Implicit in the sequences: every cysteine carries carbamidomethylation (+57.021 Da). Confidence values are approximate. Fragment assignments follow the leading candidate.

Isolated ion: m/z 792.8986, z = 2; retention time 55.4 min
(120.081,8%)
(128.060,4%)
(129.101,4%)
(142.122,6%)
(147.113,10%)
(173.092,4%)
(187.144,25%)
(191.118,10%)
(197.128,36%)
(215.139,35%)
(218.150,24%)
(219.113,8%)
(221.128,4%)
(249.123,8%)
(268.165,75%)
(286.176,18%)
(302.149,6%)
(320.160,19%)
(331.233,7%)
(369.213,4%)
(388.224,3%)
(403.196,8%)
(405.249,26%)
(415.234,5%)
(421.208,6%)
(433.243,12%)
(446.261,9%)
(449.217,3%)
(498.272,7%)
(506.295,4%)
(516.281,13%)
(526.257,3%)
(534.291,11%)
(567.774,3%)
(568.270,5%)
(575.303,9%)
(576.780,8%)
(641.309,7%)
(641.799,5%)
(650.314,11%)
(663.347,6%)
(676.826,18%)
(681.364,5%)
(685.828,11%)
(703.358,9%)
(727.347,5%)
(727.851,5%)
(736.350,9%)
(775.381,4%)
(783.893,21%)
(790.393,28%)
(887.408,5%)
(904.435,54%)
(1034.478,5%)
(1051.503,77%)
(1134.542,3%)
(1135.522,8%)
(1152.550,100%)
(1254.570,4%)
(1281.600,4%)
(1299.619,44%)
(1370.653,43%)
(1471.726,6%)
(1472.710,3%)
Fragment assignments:
m/z 1152.550: y10
m/z 1051.503: y9
m/z 268.165: b3-H2O
m/z 904.435: y8
m/z 1299.619: y11
m/z 1370.653: y12
m/z 197.128: b2-H2O
m/z 215.139: b2
m/z 790.393: y7
m/z 405.249: a4
m/z 187.144: a2
m/z 218.150: y2
m/z 783.893: p-H2O 2+
m/z 320.160: int. TAF
m/z 676.826: y12-H2O 2+
m/z 286.176: b3
m/z 516.281: b5-H2O
m/z 433.243: b4
m/z 534.291: b5
m/z 650.314: y11 2+
m/z 685.828: y12 2+
m/z 147.113: y1
m/z 191.118: int. AF-CO
m/z 703.358: y6
m/z 446.261: y4
m/z 736.350: y13 2+
m/z 575.303: y5
m/z 249.123: int. FT
m/z 120.081: immonium F
m/z 219.113: int. AF
m/z 576.780: y10 2+
m/z 1135.522: y10-NH3
m/z 331.233: y3
m/z 641.309: y11-H2O 2+
m/z 421.208: int. TAFT
m/z 663.347: b6-H2O
m/z 302.149: int. TAF-H2O
m/z 568.270: y10-NH3 2+
m/z 681.364: b6
m/z 727.851: y13-H2O 2+ M+1
m/z 1034.478: y9-NH3
m/z 887.408: y8-NH3
m/z 415.234: b4-H2O
m/z 641.799: y11-NH3 2+
m/z 727.347: y13-H2O 2+
m/z 173.092: int. TA
m/z 221.128: int. FT-CO
m/z 506.295: a5
m/z 1254.570: b11
m/z 1281.600: y11-H2O
m/z 129.101: y1-H2O
m/z 526.257: y9 2+
m/z 1134.542: y10-H2O
m/z 567.774: y10-H2O 2+
Top candidate: LTAFTFNSQEDIAK
Assignment confidence: 99%
Mods: none | Formula: C71H109N17O24 | Theoretical neutral mass: 1583.7831 Da | Share of listed intensity explained: 95% | Bond coverage: 13 of 13 | Protein: Elongator complex protein 1 (elp1, O59704) | Position in protein: 442-455 | Taxon: Schizosaccharomyces pombe | Measured neutral mass: 1583.783 Da | Order not fixed by the main ion series: none

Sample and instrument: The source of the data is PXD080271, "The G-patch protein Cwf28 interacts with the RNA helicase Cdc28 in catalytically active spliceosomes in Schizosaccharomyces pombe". This sample is of Schizosaccharomyces pombe origin. The sample: strain: h- cwf28-TAP::KanMX4; genotype: Cwf28 C-terminally TAP-tagged; material: tandem affinity purification eluate from cells; treatment: bait: Cwf28-TAP; medium: YE + 5S, 32 °C; extract: tandem affinity purification, tryptic digest. The peptides come from proteins digested with trypsin. The spectra come from LTQ Orbitrap Elite, and fragmentation was by HCD.